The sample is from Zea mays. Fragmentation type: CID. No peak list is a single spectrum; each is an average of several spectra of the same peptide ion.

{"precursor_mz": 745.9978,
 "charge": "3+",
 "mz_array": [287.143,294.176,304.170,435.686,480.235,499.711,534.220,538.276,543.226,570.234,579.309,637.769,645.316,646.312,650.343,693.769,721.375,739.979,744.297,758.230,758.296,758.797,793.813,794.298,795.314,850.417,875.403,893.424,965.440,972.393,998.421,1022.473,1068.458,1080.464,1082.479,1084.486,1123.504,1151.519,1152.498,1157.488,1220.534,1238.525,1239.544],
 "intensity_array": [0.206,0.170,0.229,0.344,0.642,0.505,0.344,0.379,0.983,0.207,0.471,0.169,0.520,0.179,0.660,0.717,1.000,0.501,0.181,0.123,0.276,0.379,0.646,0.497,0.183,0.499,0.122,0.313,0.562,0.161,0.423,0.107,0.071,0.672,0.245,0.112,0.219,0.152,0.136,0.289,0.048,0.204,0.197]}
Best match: FRPHSDEESADDEAAVDAFK
P(correct): 99%
Modifications: none; Molecular formula: C95H138N26O37; Monoisotopic mass: 2234.9716 Da; Matched intensity: 74%
Marked peaks: b2-NH3 = 287.143; y2 = 294.176; b2 = 304.170; y4 = 480.235; b8^2 = 499.711; b9-H2O^2 = 534.220; b4 = 538.276; b9^2 = 543.226; b10-NH3^2 = 570.234; y5 = 579.309; y6 = 650.343; b12^2 = 693.769; y7 = 721.375; prec-H2O^3 = 739.979; b13^2 = 758.296; b13^2 M+1 = 758.797; b14^2 = 793.813; y8 = 850.417; y9 = 965.440; b8 = 998.421; y10 = 1080.464; y11 = 1151.519; y12-H2O = 1220.534; y12 = 1238.525; y12 M+1 = 1239.544